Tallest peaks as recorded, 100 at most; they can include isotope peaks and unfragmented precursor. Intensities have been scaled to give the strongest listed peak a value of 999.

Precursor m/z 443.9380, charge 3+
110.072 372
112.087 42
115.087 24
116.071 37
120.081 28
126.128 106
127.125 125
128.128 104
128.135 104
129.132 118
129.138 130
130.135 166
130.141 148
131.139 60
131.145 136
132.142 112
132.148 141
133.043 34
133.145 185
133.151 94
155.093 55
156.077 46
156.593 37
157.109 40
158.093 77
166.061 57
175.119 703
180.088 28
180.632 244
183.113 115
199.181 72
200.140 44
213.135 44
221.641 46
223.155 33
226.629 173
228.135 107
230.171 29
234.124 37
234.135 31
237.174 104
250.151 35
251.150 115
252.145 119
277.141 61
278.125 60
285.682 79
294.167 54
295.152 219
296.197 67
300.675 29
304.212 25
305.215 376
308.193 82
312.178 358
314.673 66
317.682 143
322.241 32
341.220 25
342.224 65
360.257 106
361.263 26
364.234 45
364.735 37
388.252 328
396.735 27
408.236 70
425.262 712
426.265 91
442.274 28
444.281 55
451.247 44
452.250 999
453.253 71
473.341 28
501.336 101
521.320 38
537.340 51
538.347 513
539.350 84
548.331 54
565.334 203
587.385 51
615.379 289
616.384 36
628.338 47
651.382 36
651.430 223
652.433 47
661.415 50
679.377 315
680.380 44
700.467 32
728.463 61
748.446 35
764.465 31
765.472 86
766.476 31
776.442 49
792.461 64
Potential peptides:
#1 [+304.2071]-M[+15.9949]LNLLIHR (firm)
Molecular formula: C53[13C]7H105N15[15N]2O14S; Monoisotopic mass: 1328.7923 Da; Share of listed intensity explained: 74%; Protein: Pre-mRNA-processing-splicing factor 8 (PRPF8, Q6P2Q9); Stretches of unproven order: none
Assigned peaks: 110.072 -> immonium H; 112.087 -> immonium R-NH3; 126.128 -> tag reporter; 127.125 -> tag reporter; 128.128 -> tag reporter; 128.135 -> tag reporter; 129.132 -> tag reporter; 129.138 -> tag reporter; 130.135 -> tag reporter; 130.141 -> tag reporter; 131.139 -> tag reporter; 131.145 -> tag reporter; 132.142 -> tag reporter; 132.148 -> tag reporter; 133.145 -> tag reporter; 133.151 -> tag reporter; 156.593 -> y2^2; 157.109 -> y1-H2O; 158.093 -> y1-NH3; 175.119 -> y1; 200.140 -> internal LN-CO; 213.135 -> y3^2; 223.155 -> internal IH-CO; 228.135 -> internal LN; 251.150 -> internal IH; 294.167 -> y2-H2O; 295.152 -> y2-NH3; 305.215 -> whole tag; 312.178 -> y2; 341.220 -> internal LNL; 364.234 -> internal LIH; 408.236 -> y3-NH3; 425.262 -> y3; 426.265 -> y3 M+1; 452.250 -> b1; 453.253 -> b1 M+1; 501.336 -> b2-CH4SO; 521.320 -> y4-NH3; 537.340 -> a2; 538.347 -> y4; 539.350 -> y4 M+1; 565.334 -> b2; 615.379 -> b3-CH4SO; 616.384 -> b3-CH4SO M+1; 651.382 -> a3; 651.430 -> y5; 652.433 -> y5 M+1; 679.377 -> b3; 680.380 -> b3 M+1; 728.463 -> b4-CH4SO; 748.446 -> y6-NH3; 764.465 -> a4; 765.472 -> y6; 766.476 -> y6 M+1; 792.461 -> b4

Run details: The sample: organism: Homo sapiens; influenza A virus; strain: A549; material: cells; fraction: F14. The peptides result from digestion with trypsin. Note that fragmentation was by HCD.